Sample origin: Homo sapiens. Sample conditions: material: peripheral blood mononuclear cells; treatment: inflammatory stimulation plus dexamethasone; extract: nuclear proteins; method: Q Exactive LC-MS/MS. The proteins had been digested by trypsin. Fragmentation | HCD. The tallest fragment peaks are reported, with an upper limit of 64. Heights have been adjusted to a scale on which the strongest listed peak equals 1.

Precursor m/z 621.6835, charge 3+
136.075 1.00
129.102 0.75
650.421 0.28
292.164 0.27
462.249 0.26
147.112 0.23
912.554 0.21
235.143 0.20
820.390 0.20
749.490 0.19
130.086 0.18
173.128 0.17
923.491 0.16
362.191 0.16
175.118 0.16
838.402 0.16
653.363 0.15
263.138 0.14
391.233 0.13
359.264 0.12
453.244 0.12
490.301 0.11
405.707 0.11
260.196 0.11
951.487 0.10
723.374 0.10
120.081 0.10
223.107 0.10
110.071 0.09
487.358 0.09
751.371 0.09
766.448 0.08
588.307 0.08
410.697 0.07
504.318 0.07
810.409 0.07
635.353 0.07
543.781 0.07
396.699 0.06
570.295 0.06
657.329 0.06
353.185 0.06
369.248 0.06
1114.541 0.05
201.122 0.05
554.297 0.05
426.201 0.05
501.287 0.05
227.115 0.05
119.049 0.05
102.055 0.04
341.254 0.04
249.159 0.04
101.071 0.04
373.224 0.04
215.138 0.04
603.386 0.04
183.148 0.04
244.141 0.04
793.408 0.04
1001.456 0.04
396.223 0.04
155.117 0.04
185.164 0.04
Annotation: 147.112 = y1, 260.196 = y2, 359.264 = y3, 487.358 = y4, 650.421 = y5, 749.490 = y6, 912.554 = y7, 244.141 = b2, 588.307 = b5, 751.371 = b6, 838.402 = b7, 951.487 = b8, 1114.541 = b9, 129.102 = y1-H2O, 130.086 = y1-NH3, 341.254 = y3-H2O, 227.115 = b2-NH3, 570.295 = b5-H2O, 820.390 = b7-H2O, 410.697 = b7-H2O²⁺, 723.374 = a6, 810.409 = a7, 923.491 = a8, 173.128 = int. SI-CO, 201.122 = int. SI, 235.143 = int. YV-CO, 263.138 = int. YV, 292.164 = int. YK, 391.233 = int. VYK, 426.201 = int. YVY, 490.301 = int. VYKV, 504.318 = int. YKVL, 554.297 = int. YVYK, 102.055 = imm E, 136.075 = imm Y
Suggested sequence: SRKESYSIYVYKVLK (confidence 0.99)
Mods: none
Calculated monoisotopic mass: 1862.0302 Da
Mass error: -0.8 ppm
Bond coverage: 11 of 14
Neutral mass: 1862.029 Da
Order not fixed by the main ion series: S1-R2, K3-S5